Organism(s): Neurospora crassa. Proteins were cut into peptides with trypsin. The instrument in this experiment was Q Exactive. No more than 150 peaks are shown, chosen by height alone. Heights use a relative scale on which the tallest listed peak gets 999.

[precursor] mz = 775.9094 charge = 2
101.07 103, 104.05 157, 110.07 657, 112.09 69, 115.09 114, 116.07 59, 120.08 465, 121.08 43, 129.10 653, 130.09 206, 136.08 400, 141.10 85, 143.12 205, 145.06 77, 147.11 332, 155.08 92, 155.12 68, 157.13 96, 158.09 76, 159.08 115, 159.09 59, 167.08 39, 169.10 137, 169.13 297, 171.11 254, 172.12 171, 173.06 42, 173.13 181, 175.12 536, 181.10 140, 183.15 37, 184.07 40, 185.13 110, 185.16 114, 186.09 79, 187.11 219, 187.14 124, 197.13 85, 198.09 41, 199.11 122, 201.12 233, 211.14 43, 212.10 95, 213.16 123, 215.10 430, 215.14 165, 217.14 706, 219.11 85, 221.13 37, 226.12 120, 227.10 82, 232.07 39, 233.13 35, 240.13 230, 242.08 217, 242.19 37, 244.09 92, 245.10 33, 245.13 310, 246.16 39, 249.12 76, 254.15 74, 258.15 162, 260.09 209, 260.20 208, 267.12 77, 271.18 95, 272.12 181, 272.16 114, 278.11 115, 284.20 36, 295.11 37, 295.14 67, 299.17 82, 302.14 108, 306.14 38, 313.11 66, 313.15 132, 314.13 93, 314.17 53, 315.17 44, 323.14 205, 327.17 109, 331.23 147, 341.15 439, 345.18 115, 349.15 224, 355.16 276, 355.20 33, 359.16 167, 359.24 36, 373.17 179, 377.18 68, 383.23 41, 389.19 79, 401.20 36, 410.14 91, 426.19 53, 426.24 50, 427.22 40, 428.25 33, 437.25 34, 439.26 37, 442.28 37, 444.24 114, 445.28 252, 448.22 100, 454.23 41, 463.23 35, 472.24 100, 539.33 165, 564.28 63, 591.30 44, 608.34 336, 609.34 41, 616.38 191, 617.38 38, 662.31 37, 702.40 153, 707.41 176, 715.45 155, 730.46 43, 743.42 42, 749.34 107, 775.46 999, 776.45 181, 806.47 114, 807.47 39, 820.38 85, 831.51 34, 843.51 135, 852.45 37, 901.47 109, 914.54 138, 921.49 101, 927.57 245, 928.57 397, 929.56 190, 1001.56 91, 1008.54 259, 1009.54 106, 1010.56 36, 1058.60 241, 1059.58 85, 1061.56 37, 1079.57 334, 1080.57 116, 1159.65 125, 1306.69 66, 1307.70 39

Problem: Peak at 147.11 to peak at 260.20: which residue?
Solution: They sit 113.09 apart, and that matches leucine or isoleucine (L/I) (residue mass 113.08).

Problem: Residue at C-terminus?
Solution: Lysine, i.e. K.

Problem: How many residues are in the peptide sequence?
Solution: The peptide is 15 residues long.

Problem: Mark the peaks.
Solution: 147.11 -> y1, 260.20 -> y2, 331.23 -> y3, 445.28 -> y4, 608.34 -> y5, 707.41 -> y6, 806.47 -> y7, 1008.54 -> y9, 1079.57 -> y10, 215.10 -> b2, 272.12 -> b3, 359.16 -> b4, 472.24 -> b5, 129.10 -> y1-H2O, 130.09 -> y1-NH3, 242.19 -> y2-H2O, 428.25 -> y4-NH3, 1061.56 -> y10-H2O, 341.15 -> b4-H2O, 454.23 -> b5-H2O, 187.11 -> a2, 444.24 -> a5, 240.13 -> int(GSI-H2O), 242.08 -> int(DGS-H2O), 254.15 -> int(SIA-H2O), 258.15 -> int(GSI), 260.09 -> int(DGS), 272.16 -> int(SIA), 299.17 -> int(NAI), 302.14 -> int(SDV), 314.17 -> int(DVV), 349.15 -> int(YNA), 373.17 -> int(DGSI), 377.18 -> int(VYN), 401.20 -> int(SDVV), 448.22 -> int(VYNA), 136.08 -> immonium Y, 609.34 -> y5 isotope, 807.47 -> y7 isotope

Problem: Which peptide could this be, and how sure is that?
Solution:
1) VDGSIASDVVYNAIK - 99%